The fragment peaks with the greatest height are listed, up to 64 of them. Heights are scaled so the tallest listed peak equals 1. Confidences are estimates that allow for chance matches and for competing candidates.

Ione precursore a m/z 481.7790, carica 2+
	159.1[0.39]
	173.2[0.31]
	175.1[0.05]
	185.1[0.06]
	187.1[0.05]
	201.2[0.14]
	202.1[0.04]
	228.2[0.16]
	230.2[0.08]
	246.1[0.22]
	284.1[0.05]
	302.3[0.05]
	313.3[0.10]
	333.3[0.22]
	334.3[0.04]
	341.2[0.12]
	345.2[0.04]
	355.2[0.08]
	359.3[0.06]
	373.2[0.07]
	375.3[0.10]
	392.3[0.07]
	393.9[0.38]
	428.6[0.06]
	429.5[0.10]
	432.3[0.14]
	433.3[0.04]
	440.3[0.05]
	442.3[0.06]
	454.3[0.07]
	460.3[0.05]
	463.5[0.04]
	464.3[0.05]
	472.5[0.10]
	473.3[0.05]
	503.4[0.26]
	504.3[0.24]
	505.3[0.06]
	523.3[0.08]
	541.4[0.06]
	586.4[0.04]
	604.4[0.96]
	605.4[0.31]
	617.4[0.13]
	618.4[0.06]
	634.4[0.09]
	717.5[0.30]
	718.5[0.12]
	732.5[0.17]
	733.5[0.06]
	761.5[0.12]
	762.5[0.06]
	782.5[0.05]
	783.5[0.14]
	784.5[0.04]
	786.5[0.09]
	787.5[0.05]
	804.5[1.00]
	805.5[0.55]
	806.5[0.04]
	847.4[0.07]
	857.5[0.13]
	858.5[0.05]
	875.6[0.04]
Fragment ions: 159.1 (b2); 228.2 (b3-H2O or y2-H2O); 246.1 (b3 or y2); 333.3 (y3); 341.2 (b4-H2O); 359.3 (b4); 393.9 (y8-H2O++); 429.5 (y9-H2O++); 432.3 (y4); 433.3 (y4 M+1); 442.3 (b5-H2O); 460.3 (b5); 503.4 (y5); 586.4 (y6-H2O); 604.4 (y6); 605.4 (y6 M+1); 717.5 (y7); 718.5 (y7 M+1); 786.5 (y8-H2O); 804.5 (y8); 805.5 (y8 M+1); 857.5 (y9-H2O); 875.6 (y9)
Best candidate: SASLTAVSVK (0.99)
Modifications: none
Molecular formula: C41H75N11O15
Precursor mass error: -1.0 ppm
Bonds covered: 7 of 9
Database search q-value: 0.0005

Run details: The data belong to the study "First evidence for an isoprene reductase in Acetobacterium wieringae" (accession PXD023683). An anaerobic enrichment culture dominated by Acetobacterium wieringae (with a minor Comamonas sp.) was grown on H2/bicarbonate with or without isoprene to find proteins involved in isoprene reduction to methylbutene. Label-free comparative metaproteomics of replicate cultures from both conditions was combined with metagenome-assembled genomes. enzyme=trypsin. The peptide ions were fragmented by HCD; the mass spectrometer was Orbitrap Fusion Lumos. Fragment masses are of low resolution, good to about 0.5 m/z.